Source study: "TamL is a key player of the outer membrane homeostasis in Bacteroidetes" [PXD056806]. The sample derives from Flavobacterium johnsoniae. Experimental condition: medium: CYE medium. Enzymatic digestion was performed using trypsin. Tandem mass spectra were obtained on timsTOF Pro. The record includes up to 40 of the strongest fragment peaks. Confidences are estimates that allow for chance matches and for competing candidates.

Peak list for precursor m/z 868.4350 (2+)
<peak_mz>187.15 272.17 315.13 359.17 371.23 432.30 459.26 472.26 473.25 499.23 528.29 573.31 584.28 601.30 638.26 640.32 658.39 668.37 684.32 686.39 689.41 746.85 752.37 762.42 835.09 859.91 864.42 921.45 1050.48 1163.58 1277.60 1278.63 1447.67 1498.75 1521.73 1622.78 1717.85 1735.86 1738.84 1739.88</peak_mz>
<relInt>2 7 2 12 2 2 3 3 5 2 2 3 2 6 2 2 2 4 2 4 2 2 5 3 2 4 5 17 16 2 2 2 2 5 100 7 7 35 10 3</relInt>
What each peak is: 187.15 is a2, 272.17 is y2, 359.17 is int. PFN, 371.23 is y3, 459.26 is b4, 472.26 is int. PFNI, 573.31 is b5, 601.30 is int. PFNIE, 658.39 is a6, 668.37 is b6-H2O, 686.39 is b6, 752.37 is y13-H2O²⁺, 859.91 is precursor-NH3²⁺, 864.42 is y7, 921.45 is y8, 1050.48 is y9, 1163.58 is y10, 1277.60 is y11, 1447.67 is b13-NH3, 1521.73 is y13, 1622.78 is y14, 1735.86 is precursor
Top hit: ITPFNIEGNSEYVPR
Probability correct: 99%
Competing matches: -
Precursor mass error: -1.3 ppm
Intensity explained: 82%
Bond coverage: 9 of 14
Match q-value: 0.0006
Residues the ladder does not order: P3-F4, N9-Y12, P14-R15